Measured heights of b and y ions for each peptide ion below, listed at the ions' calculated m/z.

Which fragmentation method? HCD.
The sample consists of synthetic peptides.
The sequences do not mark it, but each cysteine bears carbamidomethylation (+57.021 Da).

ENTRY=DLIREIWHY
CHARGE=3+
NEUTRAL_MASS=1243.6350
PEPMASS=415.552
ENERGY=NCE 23
182.081 = 1.0 = y1
229.118 = 7.0 = b2
319.140 = 3.0 = y2
452.227 = 11.0 = y6^2+
505.219 = 7.0 = y3
508.769 = 100.0 = y7^2+
565.311 = 4.0 = y8^2+
627.346 = 2.0 = b5

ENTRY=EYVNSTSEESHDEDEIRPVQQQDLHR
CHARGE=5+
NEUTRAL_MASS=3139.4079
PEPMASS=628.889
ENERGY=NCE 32
156.593 = 2.2 = y2^2+
175.119 = 29.3 = y1
213.135 = 3.3 = y3^2+
293.113 = 27.2 = b2
312.178 = 13.0 = y2
392.182 = 4.3 = b3
425.262 = 32.6 = y3
463.928 = 6.5 = y11^3+
540.289 = 33.7 = y4
560.797 = 4.3 = y9^2+
626.642 = 2.2 = y15^3+
638.847 = 7.6 = y10^2+
668.347 = 20.7 = y5
672.328 = 26.1 = y16^3+
695.389 = 26.1 = y11^2+
701.339 = 31.5 = y17^3+
744.353 = 18.5 = y18^3+
759.910 = 20.7 = y12^2+
787.367 = 21.7 = y19^3+
796.406 = 10.9 = y6
816.378 = 100.0 = y20^3+
850.060 = 37.0 = y21^3+
867.716 = 5.4 = b22^3+
879.071 = 26.1 = y22^3+
881.945 = 17.4 = y14^2+
906.058 = 3.3 = b23^3+
917.085 = 7.6 = y23^3+
924.465 = 3.3 = y7
939.459 = 31.5 = y15^2+
1007.988 = 13.0 = y16^2+
1051.504 = 15.2 = y17^2+
1116.025 = 4.3 = y18^2+
1120.586 = 5.4 = y9
1224.063 = 4.3 = y20^2+

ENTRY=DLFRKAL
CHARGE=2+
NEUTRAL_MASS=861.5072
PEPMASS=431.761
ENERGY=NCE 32
132.102 = 17.0 = y1
203.139 = 10.0 = y2
229.118 = 11.0 = b2
317.705 = 18.0 = y5^2+
331.234 = 5.0 = y3
366.214 = 24.0 = b6^2+
374.247 = 26.0 = y6^2+
487.335 = 14.0 = y4
532.288 = 5.0 = b4
634.404 = 100.0 = y5
660.383 = 22.0 = b5
731.420 = 8.0 = b6
747.488 = 3.0 = y6

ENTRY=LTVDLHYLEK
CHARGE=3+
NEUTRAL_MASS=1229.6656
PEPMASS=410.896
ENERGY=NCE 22
147.113 = 6.0 = y1
215.139 = 18.0 = b2
276.155 = 3.0 = y2
345.184 = 3.0 = y5^2+
389.239 = 2.0 = y3
401.727 = 21.0 = y6^2+
429.234 = 3.0 = b4
459.240 = 23.0 = y7^2+
508.774 = 98.0 = y8^2+
552.303 = 9.0 = y4
559.298 = 100.0 = y9^2+
689.362 = 9.0 = y5
802.446 = 5.0 = y6
842.441 = 1.0 = b7
917.473 = 17.0 = y7

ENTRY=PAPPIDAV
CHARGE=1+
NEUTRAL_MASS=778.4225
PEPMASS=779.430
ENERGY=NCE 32
169.097 = 6.0 = b2
266.150 = 2.0 = b3
363.203 = 1.0 = b4
476.287 = 1.0 = b5
514.287 = 9.0 = y5
591.314 = 2.0 = b6
611.340 = 100.0 = y6
662.351 = 2.0 = b7
682.377 = 1.0 = y7

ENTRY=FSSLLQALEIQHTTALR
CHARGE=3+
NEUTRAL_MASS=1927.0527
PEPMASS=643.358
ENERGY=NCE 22
175.119 = 2.0 = y1
235.108 = 28.0 = b2
322.140 = 8.0 = b3
349.701 = 2.0 = y6^2+
413.730 = 2.0 = y7^2+
435.224 = 10.0 = b4
460.288 = 2.0 = y4
470.272 = 8.0 = y8^2+
534.793 = 17.0 = y9^2+
548.308 = 13.0 = b5
561.336 = 3.0 = y5
591.336 = 24.0 = y10^2+
626.854 = 52.0 = y11^2+
676.366 = 6.0 = b6
690.883 = 95.0 = y12^2+
698.394 = 4.0 = y6
747.425 = 100.0 = y13^2+
803.967 = 24.0 = y14^2+
826.453 = 4.0 = y7
847.483 = 98.0 = y15^2+
860.488 = 2.0 = b8
890.999 = 38.0 = y16^2+
939.537 = 3.0 = y8
989.530 = 2.0 = b9
1068.580 = 2.0 = y9
1181.664 = 1.0 = y10

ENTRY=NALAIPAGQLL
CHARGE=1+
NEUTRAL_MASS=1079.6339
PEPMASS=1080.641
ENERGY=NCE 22
299.171 = 1.0 = b3
370.208 = 10.0 = b4
483.293 = 10.0 = b5
580.345 = 2.0 = b6
598.356 = 100.0 = y6
651.382 = 3.0 = b7
708.404 = 2.0 = b8
711.440 = 10.0 = y7
782.477 = 4.0 = y8
836.462 = 8.0 = b9
895.561 = 2.0 = y9
949.547 = 14.0 = b10

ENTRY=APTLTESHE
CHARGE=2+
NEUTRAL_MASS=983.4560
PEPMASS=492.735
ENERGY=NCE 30
148.060 = 7.0 = y1
169.097 = 22.0 = b2
270.145 = 13.0 = b3
285.119 = 18.0 = y2
372.151 = 20.0 = y3
383.229 = 4.0 = b4
457.217 = 100.0 = y8^2+
501.194 = 10.0 = y4
602.242 = 58.0 = y5
715.326 = 43.0 = y6
816.373 = 70.0 = y7
913.426 = 6.0 = y8